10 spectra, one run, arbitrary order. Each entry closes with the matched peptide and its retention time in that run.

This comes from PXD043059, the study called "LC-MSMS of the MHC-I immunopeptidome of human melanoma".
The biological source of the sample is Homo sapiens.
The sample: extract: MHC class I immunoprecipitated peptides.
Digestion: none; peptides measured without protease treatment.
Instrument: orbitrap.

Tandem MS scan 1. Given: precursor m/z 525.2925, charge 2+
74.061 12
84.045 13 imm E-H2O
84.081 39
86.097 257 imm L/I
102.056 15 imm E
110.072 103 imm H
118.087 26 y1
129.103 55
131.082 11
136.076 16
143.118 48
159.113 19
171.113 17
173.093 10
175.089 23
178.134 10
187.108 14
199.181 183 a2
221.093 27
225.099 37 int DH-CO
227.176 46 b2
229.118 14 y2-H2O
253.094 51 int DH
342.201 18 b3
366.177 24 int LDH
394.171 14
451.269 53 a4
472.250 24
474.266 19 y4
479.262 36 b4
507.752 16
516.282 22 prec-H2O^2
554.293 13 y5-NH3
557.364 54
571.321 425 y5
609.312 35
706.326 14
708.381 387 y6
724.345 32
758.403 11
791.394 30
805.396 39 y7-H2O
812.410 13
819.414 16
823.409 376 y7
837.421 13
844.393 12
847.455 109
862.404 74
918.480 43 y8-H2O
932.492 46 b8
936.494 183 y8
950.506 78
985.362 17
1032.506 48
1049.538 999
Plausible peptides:
1) LLDHPRAEV - high
RT (min): 39.9

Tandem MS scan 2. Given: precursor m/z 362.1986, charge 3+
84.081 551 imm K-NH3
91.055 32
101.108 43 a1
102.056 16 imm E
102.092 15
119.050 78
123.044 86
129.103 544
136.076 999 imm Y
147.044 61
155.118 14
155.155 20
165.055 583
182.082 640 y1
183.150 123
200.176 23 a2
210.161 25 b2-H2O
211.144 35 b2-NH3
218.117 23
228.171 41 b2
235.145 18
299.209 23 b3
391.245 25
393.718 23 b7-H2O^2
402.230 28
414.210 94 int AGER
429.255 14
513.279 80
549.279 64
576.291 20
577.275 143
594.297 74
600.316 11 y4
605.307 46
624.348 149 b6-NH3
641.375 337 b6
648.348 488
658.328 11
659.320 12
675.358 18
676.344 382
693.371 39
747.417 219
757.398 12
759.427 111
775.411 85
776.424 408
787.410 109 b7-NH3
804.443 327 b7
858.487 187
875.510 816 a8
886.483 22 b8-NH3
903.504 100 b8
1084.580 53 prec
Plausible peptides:
1) KVAGERYVY - high
RT (min): 34.2

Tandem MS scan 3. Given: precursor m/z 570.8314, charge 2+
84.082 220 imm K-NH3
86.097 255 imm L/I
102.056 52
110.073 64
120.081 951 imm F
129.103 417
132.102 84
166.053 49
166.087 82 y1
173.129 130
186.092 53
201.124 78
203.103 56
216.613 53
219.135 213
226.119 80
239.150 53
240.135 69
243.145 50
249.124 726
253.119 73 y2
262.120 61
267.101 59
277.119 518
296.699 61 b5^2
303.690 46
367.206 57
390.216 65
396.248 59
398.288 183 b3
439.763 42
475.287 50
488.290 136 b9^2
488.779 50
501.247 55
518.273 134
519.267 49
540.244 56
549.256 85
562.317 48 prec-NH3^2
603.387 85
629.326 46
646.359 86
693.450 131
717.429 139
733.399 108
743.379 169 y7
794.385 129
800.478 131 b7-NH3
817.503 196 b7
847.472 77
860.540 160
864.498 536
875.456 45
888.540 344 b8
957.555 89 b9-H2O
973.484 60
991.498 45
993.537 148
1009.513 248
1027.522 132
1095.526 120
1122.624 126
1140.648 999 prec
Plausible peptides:
1) RLKPPPQASF - high
Looks chimeric with: FEFNKQKSI, charge 2, m/z 570.81; its peaks: y1 132.102, y2 219.135, b2 277.119, y4 475.287, y5 603.387, y6 717.429, b6 794.385, y7 864.498, y8 993.537, b8 1009.513
RT (min): 44.9

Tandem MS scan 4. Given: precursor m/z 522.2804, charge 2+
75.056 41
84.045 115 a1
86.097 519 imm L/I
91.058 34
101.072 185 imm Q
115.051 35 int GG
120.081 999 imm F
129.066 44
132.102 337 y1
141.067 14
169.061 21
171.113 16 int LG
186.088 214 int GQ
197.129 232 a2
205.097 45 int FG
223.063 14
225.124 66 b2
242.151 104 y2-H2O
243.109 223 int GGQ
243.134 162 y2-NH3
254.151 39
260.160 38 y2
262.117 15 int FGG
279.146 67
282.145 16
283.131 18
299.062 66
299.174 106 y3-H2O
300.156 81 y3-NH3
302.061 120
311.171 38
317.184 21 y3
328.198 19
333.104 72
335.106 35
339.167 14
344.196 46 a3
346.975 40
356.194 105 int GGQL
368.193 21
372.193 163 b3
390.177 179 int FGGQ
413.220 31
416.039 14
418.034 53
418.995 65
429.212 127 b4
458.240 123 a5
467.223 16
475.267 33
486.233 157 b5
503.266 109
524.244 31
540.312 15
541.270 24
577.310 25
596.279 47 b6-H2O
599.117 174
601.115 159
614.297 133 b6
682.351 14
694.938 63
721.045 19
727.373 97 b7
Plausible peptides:
1) (-17.03)-QLFGGQLGQI - fairly high
RT (min): 99.9

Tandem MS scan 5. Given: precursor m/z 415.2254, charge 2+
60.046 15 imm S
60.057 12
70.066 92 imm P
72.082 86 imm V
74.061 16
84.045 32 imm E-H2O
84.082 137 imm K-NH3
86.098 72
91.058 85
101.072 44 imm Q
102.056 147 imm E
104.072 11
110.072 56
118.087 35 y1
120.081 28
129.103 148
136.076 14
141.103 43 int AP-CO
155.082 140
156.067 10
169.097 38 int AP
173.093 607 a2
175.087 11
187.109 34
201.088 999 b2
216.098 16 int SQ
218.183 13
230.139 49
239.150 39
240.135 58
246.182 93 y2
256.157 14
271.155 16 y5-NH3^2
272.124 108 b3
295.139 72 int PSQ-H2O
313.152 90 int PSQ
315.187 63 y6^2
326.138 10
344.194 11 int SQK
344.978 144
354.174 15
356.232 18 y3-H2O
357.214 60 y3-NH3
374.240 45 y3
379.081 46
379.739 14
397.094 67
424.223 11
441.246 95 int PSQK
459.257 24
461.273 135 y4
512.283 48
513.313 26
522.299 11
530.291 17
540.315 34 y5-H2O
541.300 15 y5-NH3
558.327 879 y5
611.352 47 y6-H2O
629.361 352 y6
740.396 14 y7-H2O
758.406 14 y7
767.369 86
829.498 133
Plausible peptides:
1) AEAPSQKV - high
RT (min): 22.1

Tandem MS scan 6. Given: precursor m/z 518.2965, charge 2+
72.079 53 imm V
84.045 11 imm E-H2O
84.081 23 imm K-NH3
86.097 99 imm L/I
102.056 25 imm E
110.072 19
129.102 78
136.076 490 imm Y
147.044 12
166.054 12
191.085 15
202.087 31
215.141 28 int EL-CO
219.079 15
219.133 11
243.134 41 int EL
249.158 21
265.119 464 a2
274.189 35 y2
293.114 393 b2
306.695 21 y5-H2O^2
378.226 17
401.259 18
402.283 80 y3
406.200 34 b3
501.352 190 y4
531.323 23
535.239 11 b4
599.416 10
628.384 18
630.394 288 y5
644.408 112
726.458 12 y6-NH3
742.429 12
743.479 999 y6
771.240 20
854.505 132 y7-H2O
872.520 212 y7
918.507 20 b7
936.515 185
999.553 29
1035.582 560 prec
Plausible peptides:
1) YELEVKRV - high
RT (min): 45.5

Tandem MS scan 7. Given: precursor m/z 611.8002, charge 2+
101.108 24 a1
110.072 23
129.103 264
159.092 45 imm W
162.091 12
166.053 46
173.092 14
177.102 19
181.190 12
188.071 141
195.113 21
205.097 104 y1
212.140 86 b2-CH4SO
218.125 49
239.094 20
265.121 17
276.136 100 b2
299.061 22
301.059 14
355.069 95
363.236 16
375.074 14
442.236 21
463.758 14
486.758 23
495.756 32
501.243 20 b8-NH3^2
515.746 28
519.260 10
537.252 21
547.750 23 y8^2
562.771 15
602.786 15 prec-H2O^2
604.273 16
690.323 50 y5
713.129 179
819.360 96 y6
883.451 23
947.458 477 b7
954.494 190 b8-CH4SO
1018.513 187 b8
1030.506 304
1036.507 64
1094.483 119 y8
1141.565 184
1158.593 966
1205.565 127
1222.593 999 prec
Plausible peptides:
1) KM(+15.99)KEREEAW - high
RT (min): 21.0

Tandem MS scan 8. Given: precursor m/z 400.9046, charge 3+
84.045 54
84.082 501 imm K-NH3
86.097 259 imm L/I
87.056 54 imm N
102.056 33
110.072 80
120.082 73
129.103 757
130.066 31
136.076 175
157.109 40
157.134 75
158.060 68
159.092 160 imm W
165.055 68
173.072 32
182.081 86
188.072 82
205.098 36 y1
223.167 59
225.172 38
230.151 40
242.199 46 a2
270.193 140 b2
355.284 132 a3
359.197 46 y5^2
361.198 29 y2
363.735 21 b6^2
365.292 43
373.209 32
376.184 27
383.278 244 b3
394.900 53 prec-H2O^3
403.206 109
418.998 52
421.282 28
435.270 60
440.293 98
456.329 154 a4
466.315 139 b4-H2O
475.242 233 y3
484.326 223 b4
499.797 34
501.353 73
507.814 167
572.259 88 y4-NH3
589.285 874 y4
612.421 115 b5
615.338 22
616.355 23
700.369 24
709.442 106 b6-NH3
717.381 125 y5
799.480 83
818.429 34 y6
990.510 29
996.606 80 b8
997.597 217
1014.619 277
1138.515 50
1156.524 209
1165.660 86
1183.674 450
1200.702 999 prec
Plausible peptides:
1) RLLTKNNRW - high
RT (min): 31.5

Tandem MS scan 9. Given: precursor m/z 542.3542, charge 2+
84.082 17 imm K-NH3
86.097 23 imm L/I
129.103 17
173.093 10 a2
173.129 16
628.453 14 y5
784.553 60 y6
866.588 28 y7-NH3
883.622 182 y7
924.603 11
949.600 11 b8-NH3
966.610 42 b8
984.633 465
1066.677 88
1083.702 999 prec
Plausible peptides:
1) AEVRKIIRV - high
RT (min): 37.8

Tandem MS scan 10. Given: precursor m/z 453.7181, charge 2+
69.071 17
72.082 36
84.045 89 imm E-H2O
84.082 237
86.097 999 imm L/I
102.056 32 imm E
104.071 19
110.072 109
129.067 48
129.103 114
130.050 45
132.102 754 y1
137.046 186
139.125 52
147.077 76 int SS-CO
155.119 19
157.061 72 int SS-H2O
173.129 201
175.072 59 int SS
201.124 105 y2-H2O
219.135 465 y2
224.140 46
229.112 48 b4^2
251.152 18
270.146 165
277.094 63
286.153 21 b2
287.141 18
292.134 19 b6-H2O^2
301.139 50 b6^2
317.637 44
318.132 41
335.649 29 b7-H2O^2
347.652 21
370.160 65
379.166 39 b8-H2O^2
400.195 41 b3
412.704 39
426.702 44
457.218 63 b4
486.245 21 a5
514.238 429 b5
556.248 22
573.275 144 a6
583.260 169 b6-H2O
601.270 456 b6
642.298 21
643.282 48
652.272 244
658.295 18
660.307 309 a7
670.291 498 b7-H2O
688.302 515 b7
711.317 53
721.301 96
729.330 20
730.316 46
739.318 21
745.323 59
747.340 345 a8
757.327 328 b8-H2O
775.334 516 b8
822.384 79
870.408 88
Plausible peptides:
1) RENGGSSSI - high
RT (min): 16.6